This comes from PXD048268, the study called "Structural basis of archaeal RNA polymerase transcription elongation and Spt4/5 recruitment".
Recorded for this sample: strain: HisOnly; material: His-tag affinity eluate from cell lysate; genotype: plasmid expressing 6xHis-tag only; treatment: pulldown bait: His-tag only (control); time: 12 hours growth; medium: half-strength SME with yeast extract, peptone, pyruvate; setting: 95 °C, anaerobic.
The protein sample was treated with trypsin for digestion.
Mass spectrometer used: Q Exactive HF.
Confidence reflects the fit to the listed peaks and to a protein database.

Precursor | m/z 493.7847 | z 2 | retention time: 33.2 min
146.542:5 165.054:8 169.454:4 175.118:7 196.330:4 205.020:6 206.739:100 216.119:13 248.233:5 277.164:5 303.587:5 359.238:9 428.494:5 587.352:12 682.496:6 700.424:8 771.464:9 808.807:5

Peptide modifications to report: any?
No modification to report.

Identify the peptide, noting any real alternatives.
- NTALLDIAR	99%

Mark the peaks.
{"y1": 175.118, "y3": 359.238, "y5": 587.352, "y6": 700.424, "y7": 771.464}

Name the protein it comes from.
Transcription factor E (tfe, Q8U3H5), residues 7 to 15.

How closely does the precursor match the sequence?
The calculated m/z comes out at 493.7851, for an error of -0.8 ppm.

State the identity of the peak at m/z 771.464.
m/z 771.464 is assigned as y7, that is, the last 7 residues (ALLDIAR), charge 1+.

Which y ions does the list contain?
y1, y3, y5, y6 and y7.